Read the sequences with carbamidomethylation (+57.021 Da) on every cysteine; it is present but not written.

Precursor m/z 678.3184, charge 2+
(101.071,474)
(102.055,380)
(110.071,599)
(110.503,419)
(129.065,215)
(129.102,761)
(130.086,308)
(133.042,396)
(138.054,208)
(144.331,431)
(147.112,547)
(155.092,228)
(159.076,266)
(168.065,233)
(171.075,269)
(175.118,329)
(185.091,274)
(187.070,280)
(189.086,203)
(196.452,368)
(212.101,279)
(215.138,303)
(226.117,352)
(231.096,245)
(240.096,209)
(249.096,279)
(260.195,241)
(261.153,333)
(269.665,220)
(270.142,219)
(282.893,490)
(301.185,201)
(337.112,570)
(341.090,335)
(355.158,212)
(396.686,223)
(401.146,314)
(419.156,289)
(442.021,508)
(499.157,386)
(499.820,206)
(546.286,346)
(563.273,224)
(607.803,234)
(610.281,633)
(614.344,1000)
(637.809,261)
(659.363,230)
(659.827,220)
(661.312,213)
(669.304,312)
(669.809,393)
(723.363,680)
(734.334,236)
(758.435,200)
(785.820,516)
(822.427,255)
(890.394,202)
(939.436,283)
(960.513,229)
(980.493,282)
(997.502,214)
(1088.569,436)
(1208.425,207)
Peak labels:
m/z 147.112: y_1
m/z 261.153: y_2
m/z 610.281: y_5
m/z 723.363: y_6
m/z 822.427: y_7
m/z 980.493: y_9
m/z 129.102: y_1-H2O
m/z 130.086: y_1-NH3
m/z 546.286: y_5-CH4SO
m/z 659.363: y_6-CH4SO
m/z 758.435: y_7-CH4SO
m/z 101.071: a_1
m/z 669.304: p-H2O++
m/z 669.809: p-NH3++
m/z 133.042: Imm-C(cam)
Match: QSCSAVITTM[+15.9949]NK (prob. 99%)
Molecular formula: C53H94N16O21S2 | Share of listed intensity explained: 29% | Bond coverage: 6 of 11 | Source protein: Dynactin subunit 1 (DCTN1, A0A671VQY2) | Organism: Sparus aurata | Neutral mass: 1354.622 Da | Order not shown by the fragments: Q1-C3, S4-A5, T8-M10

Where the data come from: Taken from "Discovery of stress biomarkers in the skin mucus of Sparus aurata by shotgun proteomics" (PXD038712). The sample under study is from Sparus aurata. Sample details: material: skin mucus; treatment: hypoxia. Protein cleavage by trypsin. Acquired on Q Exactive.